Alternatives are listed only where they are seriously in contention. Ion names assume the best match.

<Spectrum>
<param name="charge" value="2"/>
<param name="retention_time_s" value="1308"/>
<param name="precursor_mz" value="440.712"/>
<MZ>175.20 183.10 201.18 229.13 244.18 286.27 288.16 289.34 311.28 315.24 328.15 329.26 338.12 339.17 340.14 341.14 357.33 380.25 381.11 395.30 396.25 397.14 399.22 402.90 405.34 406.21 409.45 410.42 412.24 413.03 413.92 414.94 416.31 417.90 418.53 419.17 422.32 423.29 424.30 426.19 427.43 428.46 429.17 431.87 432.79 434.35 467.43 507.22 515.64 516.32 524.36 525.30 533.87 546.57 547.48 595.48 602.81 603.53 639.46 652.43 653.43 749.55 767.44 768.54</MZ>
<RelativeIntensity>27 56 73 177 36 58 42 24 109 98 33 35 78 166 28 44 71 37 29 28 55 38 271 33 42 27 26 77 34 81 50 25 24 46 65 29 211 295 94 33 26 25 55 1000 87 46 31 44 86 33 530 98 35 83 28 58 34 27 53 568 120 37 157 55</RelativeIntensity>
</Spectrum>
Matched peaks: 175.20 = y1 +R | 467.43 = y3 +EY | 524.36 = y4 +G | 595.48 = y5 +A | 652.43 = y6 +G | 767.44 = y7 +D | 229.13 = b2 +ID | 286.27 = b3 +G | 357.33 = b4 +A | 339.17 = b4-H2O | 396.25 = b5-H2O | 201.18 = a2 | 431.87 = precursor-H2O(2+) | 653.43 = y6+i | 768.54 = y7+i
Leading candidate: IDGAGEYR
Estimated confidence: almost certain
Elemental formula: C37H57N11O14
Backbone bonds with an ion: 6 of 7
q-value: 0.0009
Source protein: Multiple sugar transport system permease protein (SAMN02745229_03503, A0A1M6DC42)
Residues: 182-189
Protein's organism: Butyrivibrio fibrisolvens
Observed mass: 879.409 Da
Residues the ladder does not order: E6-Y7

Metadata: The proteins had been digested by trypsin. Which fragmentation method? CID. Expect fragment mass errors of up to 0.5 m/z.